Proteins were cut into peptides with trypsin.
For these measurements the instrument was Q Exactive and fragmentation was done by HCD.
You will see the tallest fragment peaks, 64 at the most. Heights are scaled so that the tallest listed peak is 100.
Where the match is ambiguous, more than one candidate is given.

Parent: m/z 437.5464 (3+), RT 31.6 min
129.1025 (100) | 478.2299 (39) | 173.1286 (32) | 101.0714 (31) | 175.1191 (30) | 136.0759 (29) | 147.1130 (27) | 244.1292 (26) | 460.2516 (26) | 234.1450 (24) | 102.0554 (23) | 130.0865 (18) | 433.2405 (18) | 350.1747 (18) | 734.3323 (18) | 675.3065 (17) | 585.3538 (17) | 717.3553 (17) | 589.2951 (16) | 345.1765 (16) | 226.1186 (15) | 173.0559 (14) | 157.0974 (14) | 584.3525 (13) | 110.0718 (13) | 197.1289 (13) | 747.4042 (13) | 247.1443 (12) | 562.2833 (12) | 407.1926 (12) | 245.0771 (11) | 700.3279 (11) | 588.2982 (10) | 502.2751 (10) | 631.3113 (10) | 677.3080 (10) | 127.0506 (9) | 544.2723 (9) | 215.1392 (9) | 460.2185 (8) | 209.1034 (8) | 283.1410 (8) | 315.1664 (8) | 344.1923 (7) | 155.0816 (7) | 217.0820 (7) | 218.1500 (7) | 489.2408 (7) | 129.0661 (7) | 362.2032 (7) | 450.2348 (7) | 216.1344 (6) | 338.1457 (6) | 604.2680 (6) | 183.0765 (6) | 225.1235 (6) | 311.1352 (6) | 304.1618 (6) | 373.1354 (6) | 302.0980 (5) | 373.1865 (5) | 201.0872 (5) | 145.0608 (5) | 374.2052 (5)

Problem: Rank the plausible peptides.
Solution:
1. KDAYVGDEAQSK (almost certain, 99%)

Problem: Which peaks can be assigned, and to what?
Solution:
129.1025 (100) y1-H2O | 478.2299 (39) b4 | 173.1286 (32) none | 101.0714 (31) imm(Q) | 175.1191 (30) none | 136.0759 (29) imm(Y) | 147.1130 (27) y1 | 244.1292 (26) b2 | 460.2516 (26) none | 234.1450 (24) y2 | 102.0554 (23) imm(E) | 130.0865 (18) y1-NH3 | 433.2405 (18) y4 | 350.1747 (18) none | 734.3323 (18) y7 | 675.3065 (17) none | 585.3538 (17) none | 717.3553 (17) none | 589.2951 (16) none | 345.1765 (16) y3-NH3 | 226.1186 (15) b2-H2O | 173.0559 (14) none | 157.0974 (14) none | 584.3525 (13) none | 110.0718 (13) none | 197.1289 (13) none | 747.4042 (13) none | 247.1443 (12) none | 562.2833 (12) y5 | 407.1926 (12) none | 245.0771 (11) none | 700.3279 (11) none | 588.2982 (10) none | 502.2751 (10) none | 631.3113 (10) none | 677.3080 (10) y6 | 127.0506 (9) none | 544.2723 (9) y5-H2O | 215.1392 (9) none | 460.2185 (8) b4-H2O | 209.1034 (8) none | 283.1410 (8) none | 315.1664 (8) b3 | 344.1923 (7) y3-H2O | 155.0816 (7) none | 217.0820 (7) none | 218.1500 (7) none | 489.2408 (7) none | 129.0661 (7) none | 362.2032 (7) y3 | 450.2348 (7) a4 | 216.1344 (6) a2 | 338.1457 (6) none | 604.2680 (6) none | 183.0765 (6) none | 225.1235 (6) none | 311.1352 (6) none | 304.1618 (6) none | 373.1354 (6) internal GDEA | 302.0980 (5) internal GDE | 373.1865 (5) none | 201.0872 (5) none | 145.0608 (5) none | 374.2052 (5) none

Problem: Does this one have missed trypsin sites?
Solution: 1, after K1.

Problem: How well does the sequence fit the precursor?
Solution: Referenced to the computed m/z of 437.5456, the error is +1.8 ppm.

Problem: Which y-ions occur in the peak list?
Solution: y1, y2, y3, y4, y5, y6 and y7.

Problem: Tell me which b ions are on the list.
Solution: b2, b3 and b4.